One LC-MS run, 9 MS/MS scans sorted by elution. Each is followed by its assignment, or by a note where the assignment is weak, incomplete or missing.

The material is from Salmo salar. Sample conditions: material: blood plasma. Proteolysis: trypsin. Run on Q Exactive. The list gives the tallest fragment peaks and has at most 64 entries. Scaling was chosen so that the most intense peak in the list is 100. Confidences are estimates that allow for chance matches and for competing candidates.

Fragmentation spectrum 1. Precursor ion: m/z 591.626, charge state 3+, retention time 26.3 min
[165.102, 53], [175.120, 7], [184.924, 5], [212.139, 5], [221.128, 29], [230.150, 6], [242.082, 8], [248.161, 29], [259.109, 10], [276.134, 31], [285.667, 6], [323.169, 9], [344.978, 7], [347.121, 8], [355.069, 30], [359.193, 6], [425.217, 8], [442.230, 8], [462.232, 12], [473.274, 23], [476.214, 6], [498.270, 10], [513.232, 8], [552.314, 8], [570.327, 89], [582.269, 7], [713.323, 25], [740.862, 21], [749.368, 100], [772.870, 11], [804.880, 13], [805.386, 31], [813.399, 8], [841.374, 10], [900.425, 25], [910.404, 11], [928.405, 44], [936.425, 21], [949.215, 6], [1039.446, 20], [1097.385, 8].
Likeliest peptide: FQASRPGEDAGSPPQTK (confidence 90%)
Modified residues: none
Bond coverage: 5 of 16
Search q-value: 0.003
Ion assignments: 248.161 (y2), 473.274 (y4), 570.327 (y5), 285.667 (y5(2+)), 749.368 (y15(2+)), 813.399 (y16(2+)), 276.134 (b2), 230.150 (y2-H2O), 359.193 (y3-NH3), 552.314 (y5-H2O), 740.862 (y15-NH3(2+)), 259.109 (b2-NH3), 804.880 (b16-H2O(2+))

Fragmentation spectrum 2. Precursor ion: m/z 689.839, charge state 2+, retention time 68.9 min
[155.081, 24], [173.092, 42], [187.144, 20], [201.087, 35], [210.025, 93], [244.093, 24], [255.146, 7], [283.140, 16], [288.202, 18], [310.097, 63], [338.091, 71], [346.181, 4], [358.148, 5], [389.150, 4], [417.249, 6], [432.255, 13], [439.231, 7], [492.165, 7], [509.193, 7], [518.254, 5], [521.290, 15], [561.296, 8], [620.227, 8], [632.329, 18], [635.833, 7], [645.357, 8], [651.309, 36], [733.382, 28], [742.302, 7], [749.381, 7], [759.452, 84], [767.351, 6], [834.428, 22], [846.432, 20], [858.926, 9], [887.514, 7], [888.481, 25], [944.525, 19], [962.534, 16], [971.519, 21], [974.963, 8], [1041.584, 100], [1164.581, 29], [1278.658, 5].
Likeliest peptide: C[Pyro-carbamidomethyl]GHPGQPNIFIR (confidence 40%); alternatively something unlisted (confidence 60%)
Ion assignments: 288.202 (y2), 759.452 (y6), 887.514 (y7), 944.525 (y8), 1041.584 (y9), 521.290 (y9(2+)), 338.091 (b3), 492.165 (b5), 620.227 (b6), 310.097 (a3), 283.140 (internal-PGQ)

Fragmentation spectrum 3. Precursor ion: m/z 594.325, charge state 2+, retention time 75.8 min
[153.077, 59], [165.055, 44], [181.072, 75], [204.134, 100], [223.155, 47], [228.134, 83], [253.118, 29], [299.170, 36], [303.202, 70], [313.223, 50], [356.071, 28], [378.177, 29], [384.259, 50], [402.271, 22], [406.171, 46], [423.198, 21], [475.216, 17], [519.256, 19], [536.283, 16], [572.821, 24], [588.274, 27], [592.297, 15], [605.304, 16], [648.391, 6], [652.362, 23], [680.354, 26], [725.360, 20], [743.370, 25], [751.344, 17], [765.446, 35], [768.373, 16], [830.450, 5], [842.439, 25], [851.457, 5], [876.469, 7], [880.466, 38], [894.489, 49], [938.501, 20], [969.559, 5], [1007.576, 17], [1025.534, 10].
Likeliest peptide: [Carbamyl]-HIELSYVVGK (confidence 90%)
Modified residues: carbamylation on the N-terminus
Bond coverage: 7 of 9
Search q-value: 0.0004
Ion assignments: 204.134 (y2), 303.202 (y3), 402.271 (y4), 652.362 (y6), 765.446 (y7), 894.489 (y8), 1007.576 (y9), 181.072 (b1), 423.198 (b3), 536.283 (b4), 384.259 (y4-H2O), 605.304 (b5-H2O), 768.373 (b6-H2O), 153.077 (a1)

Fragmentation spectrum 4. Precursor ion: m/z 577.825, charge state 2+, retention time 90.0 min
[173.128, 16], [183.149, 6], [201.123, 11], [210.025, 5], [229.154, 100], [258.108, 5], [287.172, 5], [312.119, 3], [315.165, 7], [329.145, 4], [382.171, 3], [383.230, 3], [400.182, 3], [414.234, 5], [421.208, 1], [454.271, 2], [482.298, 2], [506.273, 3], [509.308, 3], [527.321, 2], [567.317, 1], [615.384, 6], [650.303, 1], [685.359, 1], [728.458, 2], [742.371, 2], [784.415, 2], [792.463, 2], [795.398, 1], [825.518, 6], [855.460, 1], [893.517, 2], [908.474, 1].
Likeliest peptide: IGSGLVQEAAPL (confidence 85%); alternatively something unlisted (confidence 15%)
Modified residues: none
Bond coverage: 5 of 11
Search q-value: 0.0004
Ion assignments: 229.154 (y2), 315.165 (b4), 527.321 (b6), 784.415 (b8), 855.460 (b9), 509.308 (b6-H2O), 908.474 (b10-H2O), 287.172 (a4), 258.108 (internal-QE), 329.145 (internal-QEA), 400.182 (internal-QEAA)

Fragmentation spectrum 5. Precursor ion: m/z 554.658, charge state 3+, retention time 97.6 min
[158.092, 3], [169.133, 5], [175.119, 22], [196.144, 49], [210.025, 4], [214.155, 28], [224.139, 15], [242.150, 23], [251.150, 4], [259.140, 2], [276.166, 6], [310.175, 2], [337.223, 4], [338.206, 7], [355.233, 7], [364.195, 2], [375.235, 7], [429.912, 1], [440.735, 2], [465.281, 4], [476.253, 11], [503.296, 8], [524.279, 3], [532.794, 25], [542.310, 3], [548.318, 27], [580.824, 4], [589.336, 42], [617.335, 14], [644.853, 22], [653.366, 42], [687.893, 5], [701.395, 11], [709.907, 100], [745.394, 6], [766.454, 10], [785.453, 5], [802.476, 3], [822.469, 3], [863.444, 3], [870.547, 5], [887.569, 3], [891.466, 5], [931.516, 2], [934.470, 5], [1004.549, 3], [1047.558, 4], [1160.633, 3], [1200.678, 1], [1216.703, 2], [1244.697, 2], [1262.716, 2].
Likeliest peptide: no confident match

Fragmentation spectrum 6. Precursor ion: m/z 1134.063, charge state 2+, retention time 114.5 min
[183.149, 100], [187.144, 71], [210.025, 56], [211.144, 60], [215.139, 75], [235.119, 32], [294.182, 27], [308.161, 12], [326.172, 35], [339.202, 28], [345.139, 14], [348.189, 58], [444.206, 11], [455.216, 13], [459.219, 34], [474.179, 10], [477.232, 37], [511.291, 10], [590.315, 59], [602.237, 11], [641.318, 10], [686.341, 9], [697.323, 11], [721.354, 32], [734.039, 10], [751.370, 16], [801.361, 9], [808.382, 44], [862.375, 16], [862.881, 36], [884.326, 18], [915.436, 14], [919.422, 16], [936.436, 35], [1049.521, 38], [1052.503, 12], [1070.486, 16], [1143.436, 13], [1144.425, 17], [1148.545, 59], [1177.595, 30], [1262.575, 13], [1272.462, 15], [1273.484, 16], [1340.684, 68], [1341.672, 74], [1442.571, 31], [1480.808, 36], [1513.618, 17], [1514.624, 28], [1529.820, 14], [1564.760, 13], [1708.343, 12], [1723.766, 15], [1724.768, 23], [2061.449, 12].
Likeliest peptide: IVSQEEQIYQLQSMLESNK (confidence 99%)
Modified residues: none
Bond coverage: 9 of 18
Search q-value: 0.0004
Ion assignments: 348.189 (y3), 477.232 (y4), 590.315 (y5), 721.354 (y6), 808.382 (y7), 936.436 (y8), 1049.521 (y9), 1177.595 (y10), 686.341 (b6), 459.219 (y4-H2O), 919.422 (y8-NH3), 1564.760 (y13-NH3), 345.139 (internal-SQE), 444.206 (internal-VSQE)

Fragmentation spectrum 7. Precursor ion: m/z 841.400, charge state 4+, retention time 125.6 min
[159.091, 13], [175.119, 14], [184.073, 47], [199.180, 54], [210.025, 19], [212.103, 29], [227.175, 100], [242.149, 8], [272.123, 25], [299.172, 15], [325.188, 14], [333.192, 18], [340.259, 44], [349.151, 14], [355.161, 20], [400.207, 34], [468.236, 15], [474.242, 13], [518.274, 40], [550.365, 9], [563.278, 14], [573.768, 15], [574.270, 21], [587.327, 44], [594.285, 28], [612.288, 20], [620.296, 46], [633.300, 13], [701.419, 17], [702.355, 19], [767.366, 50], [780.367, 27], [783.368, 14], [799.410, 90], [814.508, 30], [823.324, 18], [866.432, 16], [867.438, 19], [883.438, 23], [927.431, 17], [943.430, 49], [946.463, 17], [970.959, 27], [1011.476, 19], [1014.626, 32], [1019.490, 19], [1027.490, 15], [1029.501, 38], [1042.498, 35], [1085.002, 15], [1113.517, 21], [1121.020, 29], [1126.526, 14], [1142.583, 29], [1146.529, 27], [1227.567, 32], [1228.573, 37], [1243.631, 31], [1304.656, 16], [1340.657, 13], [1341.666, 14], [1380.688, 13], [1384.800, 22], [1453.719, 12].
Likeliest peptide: FSNFPEQLFFQNYEQHGLTSFPDLNQGR isolated at M+2 (confidence 60%); alternatively FSNFPEQLFFQN[Deamidated]YEQHGLTSFPDLNQGR isolated at M+1 (confidence 15%); alternatively FSNFPEQLFFQNYEQ[Deamidated]HGLTSFPDLNQGR isolated at M+1 (confidence 5%); alternatively FSNFPEQLFFQ[Deamidated]NYEQHGLTSFPDLNQGR isolated at M+1 (confidence 5%)
A deamidated peptide is hard to tell from a heavier isotope of the unmodified one.
Ion assignments, taking the likeliest candidate: 175.119 (y1), 474.242 (y4), 587.327 (y5), 702.355 (y6), 799.410 (y7), 400.207 (y7(2+)), 946.463 (y8), 1304.656 (y12), 349.151 (b3)

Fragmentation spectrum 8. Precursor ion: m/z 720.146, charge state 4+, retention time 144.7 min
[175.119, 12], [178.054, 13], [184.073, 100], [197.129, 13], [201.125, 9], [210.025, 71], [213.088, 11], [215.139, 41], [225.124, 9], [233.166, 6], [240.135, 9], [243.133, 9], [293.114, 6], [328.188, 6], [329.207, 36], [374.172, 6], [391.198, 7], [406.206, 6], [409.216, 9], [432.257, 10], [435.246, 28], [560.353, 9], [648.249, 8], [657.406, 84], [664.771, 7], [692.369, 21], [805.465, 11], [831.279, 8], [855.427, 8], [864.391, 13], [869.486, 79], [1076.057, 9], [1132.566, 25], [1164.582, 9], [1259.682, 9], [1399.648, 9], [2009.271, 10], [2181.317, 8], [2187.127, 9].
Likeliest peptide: ELTTNMIIVDLKMLSGFVPDPKSLGR isolated at M+3 (confidence 90%)
Modified residues: none
Bond coverage: 7 of 25
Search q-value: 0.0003
Ion assignments: 175.119 (y1), 432.257 (y4), 560.353 (y5), 657.406 (y6), 329.207 (y6(2+)), 869.486 (y8), 435.246 (y8(2+)), 1259.682 (y12), 243.133 (b2), 225.124 (b2-H2O), 215.139 (a2), 197.129 (internal-VP), 201.125 (internal-LS), 213.088 (internal-PD), 328.188 (internal-IVD), 391.198 (internal-SGFV)

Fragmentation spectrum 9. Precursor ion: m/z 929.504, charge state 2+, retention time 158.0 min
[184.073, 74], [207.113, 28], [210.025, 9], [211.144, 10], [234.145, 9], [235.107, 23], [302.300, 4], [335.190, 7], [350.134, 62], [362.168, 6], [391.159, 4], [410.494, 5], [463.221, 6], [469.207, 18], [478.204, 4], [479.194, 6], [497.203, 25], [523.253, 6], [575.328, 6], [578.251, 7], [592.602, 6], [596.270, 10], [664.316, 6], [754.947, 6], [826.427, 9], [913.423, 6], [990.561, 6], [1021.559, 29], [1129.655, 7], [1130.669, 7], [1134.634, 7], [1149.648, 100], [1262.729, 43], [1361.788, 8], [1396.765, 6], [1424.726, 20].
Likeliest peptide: SFDFVLPLLGLAEVTSK with a sodium ion in place of a proton (+21.982 Da); the site is not settled (confidence 90%)
Ion assignments: 234.145 (y2), 335.190 (y3), 826.427 (y8), 1149.648 (y11), 575.328 (y11(2+)), 1262.729 (y12), 1361.788 (y13), 235.107 (b2), 350.134 (b3), 497.203 (b4), 596.270 (b5), 479.194 (b4-H2O), 207.113 (a2), 469.207 (a4), 211.144 (internal-LP), 362.168 (internal-DFV)